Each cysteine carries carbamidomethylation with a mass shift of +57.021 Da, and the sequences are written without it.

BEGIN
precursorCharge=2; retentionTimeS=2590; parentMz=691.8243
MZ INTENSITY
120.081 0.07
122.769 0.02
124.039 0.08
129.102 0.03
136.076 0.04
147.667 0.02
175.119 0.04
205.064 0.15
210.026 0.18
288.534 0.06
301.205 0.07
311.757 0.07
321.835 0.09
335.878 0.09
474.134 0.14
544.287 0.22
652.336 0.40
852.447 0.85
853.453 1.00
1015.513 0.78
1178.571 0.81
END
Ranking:
1) GM[Oxidation]YYSLTFSAAR (fairly confident)
Modified residues: oxidation on M2; Formula: C62H91N15O19S; Monoisotopic mass: 1381.6336 Da; Precursor error: +0.3 ppm; Share of listed intensity explained: 60%; Neutral mass: 1381.634 Da
Matched peaks:
immonium F: 120.08
immonium Y: 136.08
y1+: 175.12
b2+: 205.06
y6+: 652.34
y8+: 852.45
y9+: 1015.51
y10+: 1178.57

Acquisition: Proteins were proteolysed with trypsin. The mass spectrometer was Q Exactive.